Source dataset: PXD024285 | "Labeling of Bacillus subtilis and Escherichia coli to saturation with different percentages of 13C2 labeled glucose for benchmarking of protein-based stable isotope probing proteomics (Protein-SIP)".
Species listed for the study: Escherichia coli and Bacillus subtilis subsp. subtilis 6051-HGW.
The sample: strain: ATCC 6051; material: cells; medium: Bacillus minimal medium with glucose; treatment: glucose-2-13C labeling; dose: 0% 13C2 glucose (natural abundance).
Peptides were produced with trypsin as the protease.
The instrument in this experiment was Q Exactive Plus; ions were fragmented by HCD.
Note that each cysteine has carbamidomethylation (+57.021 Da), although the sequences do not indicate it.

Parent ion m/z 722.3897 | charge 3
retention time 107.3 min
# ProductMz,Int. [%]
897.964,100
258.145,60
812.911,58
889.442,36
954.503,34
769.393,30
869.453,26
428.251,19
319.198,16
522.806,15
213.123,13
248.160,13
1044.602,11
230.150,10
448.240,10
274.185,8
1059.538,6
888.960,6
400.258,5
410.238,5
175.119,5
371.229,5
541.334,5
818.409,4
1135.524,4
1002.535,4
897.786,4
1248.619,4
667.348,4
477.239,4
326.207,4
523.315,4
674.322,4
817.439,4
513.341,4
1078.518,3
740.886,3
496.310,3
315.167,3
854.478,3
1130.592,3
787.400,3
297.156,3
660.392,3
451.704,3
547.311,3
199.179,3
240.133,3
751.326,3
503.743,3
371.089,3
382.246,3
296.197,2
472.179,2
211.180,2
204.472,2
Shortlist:
1. SGLLGISGFSSDLRDIVEATK (very high, 99%)
Molecular formula: C94H157N25O33
Bond coverage: 13 of 20
Source protein: Acetate kinase (ackA, P37877)
Position in protein: 270-290
Protein's organism: Bacillus subtilis
Order not shown by the fragments: S1-L3, S10-D12, L13-D15, T20-K21
What each peak is: 248.160 -> y2 +TK; 319.198 -> y3 +A; 448.240 -> y4 +E; 547.311 -> y5 +V; 660.392 -> y6 +I; 1044.602 -> y9 +LRD; 522.806 -> y9(2+); 667.348 -> y12(2+) +SSD; 740.886 -> y13(2+) +F; 769.393 -> y14(2+) +G; 812.911 -> y15(2+) +S; 869.453 -> y16(2+) +I; 897.964 -> y17(2+) +G; 954.503 -> y18(2+) +L; 258.145 -> b3 +SGL; 371.229 -> b4 +L; 428.251 -> b5 +G; 541.334 -> b6 +I; 888.960 -> y17-H2O(2+); 1002.535 -> y19-NH3(2+); 240.133 -> b3-H2O; 410.238 -> b5-H2O; 230.150 -> a3; 400.258 -> a5; 513.341 -> a6; 315.167 -> internal GISG